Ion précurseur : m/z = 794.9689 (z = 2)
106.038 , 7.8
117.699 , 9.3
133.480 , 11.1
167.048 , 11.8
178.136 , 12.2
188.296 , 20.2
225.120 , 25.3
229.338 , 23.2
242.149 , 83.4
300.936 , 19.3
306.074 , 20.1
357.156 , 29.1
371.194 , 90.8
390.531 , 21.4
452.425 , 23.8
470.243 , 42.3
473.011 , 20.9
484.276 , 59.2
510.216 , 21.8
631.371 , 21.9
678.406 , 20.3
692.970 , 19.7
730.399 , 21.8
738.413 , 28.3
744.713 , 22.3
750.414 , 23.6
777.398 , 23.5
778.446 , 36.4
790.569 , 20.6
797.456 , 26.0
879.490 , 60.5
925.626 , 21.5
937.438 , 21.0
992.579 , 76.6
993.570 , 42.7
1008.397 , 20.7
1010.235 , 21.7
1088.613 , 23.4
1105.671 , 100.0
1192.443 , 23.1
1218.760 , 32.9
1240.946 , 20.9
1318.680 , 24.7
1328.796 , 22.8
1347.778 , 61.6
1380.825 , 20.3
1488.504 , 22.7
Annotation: 631.371 y5, 778.446 y6 +F, 879.490 y7 +T, 992.579 y8 +L, 1105.671 y9 +I, 1218.760 y10 +I, 1347.778 y11 +E, 738.413 y12(2+) +Q, 242.149 b2 +LQ, 371.194 b3 +E, 484.276 b4 +I, 1328.796 b11, 225.120 b2-NH3
Best match: LQEIILTFEKINK
Est. probability: 99%
Modified residues: none
Monoisotopic mass: 1587.9236 Da
Precursor mass error: -0.2 ppm
Measured neutral mass: 1587.923 Da
Residues whose order the peaks leave open: E9-I11, N12-K13

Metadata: Fragmentation was done with HCD. Sample: chemically synthesised peptides.